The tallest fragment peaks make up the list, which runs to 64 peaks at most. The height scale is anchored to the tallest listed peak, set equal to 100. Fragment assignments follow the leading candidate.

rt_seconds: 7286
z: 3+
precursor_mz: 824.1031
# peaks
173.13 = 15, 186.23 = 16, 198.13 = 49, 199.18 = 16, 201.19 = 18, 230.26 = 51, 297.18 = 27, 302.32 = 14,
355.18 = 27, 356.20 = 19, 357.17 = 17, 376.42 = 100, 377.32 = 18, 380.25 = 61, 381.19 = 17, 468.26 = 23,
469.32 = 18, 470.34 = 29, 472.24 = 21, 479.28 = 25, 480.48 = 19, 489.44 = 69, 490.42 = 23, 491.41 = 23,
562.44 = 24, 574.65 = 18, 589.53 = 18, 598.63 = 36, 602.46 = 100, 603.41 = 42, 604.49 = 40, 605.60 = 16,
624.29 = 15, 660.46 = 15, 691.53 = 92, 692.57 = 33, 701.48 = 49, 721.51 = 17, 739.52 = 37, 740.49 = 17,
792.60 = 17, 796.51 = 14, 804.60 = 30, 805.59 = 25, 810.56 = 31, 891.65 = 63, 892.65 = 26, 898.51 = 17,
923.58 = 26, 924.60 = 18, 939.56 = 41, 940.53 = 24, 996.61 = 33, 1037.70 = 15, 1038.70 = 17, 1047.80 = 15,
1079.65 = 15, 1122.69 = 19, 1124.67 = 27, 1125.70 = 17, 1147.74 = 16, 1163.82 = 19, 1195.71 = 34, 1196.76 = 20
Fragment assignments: [(376.42, "y1"), (489.44, "y2"), (604.49, "y3"), (691.53, "y4"), (804.60, "y5"), (891.65, "y6"), (1047.80, "y8"), (739.52, "b4"), (810.56, "b5"), (939.56, "b6"), (996.61, "b7"), (1124.67, "b8"), (1195.71, "b9"), (598.63, "b9²⁺"), (721.51, "b4-H2O"), (792.60, "b5-H2O"), (589.53, "b9-H2O²⁺"), (377.32, "y1 isotope"), (490.42, "y2 isotope"), (605.60, "y3 isotope"), (692.57, "y4 isotope"), (740.49, "b4 isotope"), (892.65, "y6 isotope"), (940.53, "b6 isotope"), (1125.70, "b8 isotope"), (1196.76, "b9 isotope")]
Candidate sequences:
1. [TMT6plex]-GW[Trp->Kynurenin]FDAEGQALDGVSISDLK[TMT6plex] - probable
Intensity explained: 48%
Backbone bonds with an ion: 13 of 18
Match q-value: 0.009
From protein: Replication protein A 70 kDa DNA-binding subunit (RPA1, P27694)
Species: Homo sapiens
Residues whose order the peaks leave open: G1-D4, L10-D11, G12-V13

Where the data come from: Taxonomy: Homo sapiens. Protease for the digest: trypsin. Tandem mass spectra were obtained on Orbitrap Fusion by means of HCD fragmentation. Expect fragment mass errors of up to 0.5 m/z.